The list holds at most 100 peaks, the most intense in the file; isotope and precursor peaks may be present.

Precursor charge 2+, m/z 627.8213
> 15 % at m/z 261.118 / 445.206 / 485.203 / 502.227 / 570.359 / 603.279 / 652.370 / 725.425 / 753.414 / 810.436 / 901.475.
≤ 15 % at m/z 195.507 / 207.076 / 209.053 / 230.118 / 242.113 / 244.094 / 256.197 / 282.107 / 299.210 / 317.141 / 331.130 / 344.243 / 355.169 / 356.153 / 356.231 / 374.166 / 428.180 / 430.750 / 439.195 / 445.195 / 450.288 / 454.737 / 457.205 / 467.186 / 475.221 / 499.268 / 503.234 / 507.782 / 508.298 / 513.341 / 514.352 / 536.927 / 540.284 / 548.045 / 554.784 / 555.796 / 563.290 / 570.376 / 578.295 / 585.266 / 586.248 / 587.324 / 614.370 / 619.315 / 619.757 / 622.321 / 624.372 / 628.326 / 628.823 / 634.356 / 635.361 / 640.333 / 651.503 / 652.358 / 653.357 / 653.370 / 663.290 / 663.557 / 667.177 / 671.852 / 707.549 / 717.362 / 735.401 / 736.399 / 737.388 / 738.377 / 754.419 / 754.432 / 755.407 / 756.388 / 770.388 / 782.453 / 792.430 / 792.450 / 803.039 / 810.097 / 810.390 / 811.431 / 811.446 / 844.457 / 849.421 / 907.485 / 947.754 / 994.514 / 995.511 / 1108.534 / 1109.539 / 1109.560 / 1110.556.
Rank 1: [Gln->pyro-Glu]-QELGKLTGPSNQ
P(correct): 0.99
Mods: cyclisation to pyroglutamate on the N-terminus | Calculated monoisotopic mass: 1253.6252 Da | Intensity explained: 56% | Bonds covered: 9 of 11 | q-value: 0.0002 | Organism: Mus musculus | Precursor neutral mass: 1253.628 Da | Residues the ladder does not order: Q1-E2, K5-L6
Peak identities: y5 at 502.227; b7 at 753.414; b6 at 652.370; b8 at 810.436; y5-NH3 at 485.203; y6 at 603.279; y4 at 445.206; y2 at 261.118; a7 at 725.425; y9 at 901.475; precursor-NH3²⁺ at 619.315; b7-H2O at 735.401; b8-H2O at 792.430; b7-H2O iso1 at 736.399; b6-H2O at 634.356; b11²⁺ at 554.784; y5 iso1 at 503.234; b10 at 994.514; b6-H2O iso1 at 635.361; b6 iso1 at 653.370; y6-NH3 at 586.248; y10²⁺ at 507.782; b10 iso1 at 995.511; int(GPS) at 242.113; y4-NH3 at 428.180; y6-H2O at 585.266; b7 iso1 at 754.419; int(LGK) at 299.210; y11-H2O²⁺ at 563.290; b8 iso1 at 811.446; a6 at 624.372; y3-NH3 at 331.130; y10-NH3²⁺ at 499.268; y2-NH3 at 244.094; y8 at 844.457; b9 at 907.485

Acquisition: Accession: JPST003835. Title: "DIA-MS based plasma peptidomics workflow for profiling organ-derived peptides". Material from Mus musculus was analysed. Recorded for this sample: material: cerebellum; extract: endogenous peptide extract. Peptides analyzed as is, no protease digest. Recorded on timsTOF HT.